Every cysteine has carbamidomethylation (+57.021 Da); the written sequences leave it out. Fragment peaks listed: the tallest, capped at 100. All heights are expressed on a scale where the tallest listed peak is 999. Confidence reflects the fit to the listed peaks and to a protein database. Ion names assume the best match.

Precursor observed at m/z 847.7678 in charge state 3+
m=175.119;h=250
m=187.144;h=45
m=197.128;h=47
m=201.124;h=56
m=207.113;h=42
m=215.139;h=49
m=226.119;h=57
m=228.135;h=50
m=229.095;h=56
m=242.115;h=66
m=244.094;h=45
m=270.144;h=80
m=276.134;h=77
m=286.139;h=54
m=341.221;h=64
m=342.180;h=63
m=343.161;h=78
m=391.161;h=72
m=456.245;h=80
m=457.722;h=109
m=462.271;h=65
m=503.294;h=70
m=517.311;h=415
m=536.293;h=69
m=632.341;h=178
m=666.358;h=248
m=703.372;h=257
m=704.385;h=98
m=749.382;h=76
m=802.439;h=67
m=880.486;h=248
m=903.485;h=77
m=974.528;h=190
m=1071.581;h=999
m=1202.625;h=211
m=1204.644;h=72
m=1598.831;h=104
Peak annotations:
y1+: 175.119
internal TV: 201.124
internal QD: 244.094
internal PAT: 270.144
b2+: 276.134
internal DAV: 286.139
internal AVVA: 341.221
b3+: 391.161
y5+: 517.311
y11++: 536.293
y6+: 632.341
y7+: 703.372
y8+: 802.439
y9+: 903.485
y10+: 974.528
y11+: 1071.581
y12+: 1202.625
Hits:
1. FQDAVVANSFFIMPATVADATAVR - fairly confident, 90%
Elemental formula: C115H177N29O34S | Monoisotopic mass: 2540.2733 Da | From protein: E3 ubiquitin-protein ligase UBR4 (Ubr4, A2AN08) | Organism: Mus musculus | Order not fixed by the main ion series: F1-Q2, A4-I12, A20-V23

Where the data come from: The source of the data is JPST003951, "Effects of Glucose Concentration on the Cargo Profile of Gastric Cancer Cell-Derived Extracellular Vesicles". The sample analysed here came from Mus musculus. Recorded for this sample: strain: GAN-KP gastric cancer cells; material: extracellular vesicles from conditioned medium. Digestion was done with trypsin. Which instrument? Q Exactive.